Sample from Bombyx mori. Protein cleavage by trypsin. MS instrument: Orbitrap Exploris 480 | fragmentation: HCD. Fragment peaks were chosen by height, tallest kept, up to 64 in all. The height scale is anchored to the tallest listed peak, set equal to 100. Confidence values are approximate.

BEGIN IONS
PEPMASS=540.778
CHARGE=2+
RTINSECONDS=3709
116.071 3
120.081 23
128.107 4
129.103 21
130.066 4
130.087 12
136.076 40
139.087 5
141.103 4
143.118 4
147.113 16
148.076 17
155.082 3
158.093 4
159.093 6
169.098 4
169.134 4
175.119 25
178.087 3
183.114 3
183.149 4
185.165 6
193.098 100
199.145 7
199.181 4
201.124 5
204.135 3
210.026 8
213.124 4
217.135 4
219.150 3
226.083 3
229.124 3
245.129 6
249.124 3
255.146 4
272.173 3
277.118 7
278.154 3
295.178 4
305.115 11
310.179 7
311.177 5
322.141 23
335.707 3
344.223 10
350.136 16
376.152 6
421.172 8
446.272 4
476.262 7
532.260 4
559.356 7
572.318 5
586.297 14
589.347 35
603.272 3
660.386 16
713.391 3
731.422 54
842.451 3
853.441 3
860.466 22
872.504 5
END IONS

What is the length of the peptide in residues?
9 residues.

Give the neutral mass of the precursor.
1079.541 Da, where the mass equals 2 times (m/z − 1.00728).

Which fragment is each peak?
175.119 -> y1, 589.347 -> y5, 295.178 -> y5^2, 660.386 -> y6, 731.422 -> y7, 860.466 -> y8, 350.136 -> b2, 421.172 -> b3, 158.093 -> y1-NH3, 572.318 -> y5-NH3, 842.451 -> y8-H2O, 193.098 -> a1, 322.141 -> a2, 532.260 -> parent-NH3^2, 141.103 -> internal-AP-CO, 169.098 -> internal-AP, 217.135 -> internal-PF-CO, 245.129 -> internal-PF, 120.081 -> F immonium, 136.076 -> Y immonium

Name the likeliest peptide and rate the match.
- (cam)-YEAAPFVAR (85%)
- something unlisted (15%)

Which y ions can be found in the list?
y1, y5, y6, y7 and y8.

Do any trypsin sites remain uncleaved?
Missed cleavages: none.

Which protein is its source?
Putative cuticle protein (BmorCPR68, C0H6R0), residues 173 to 181.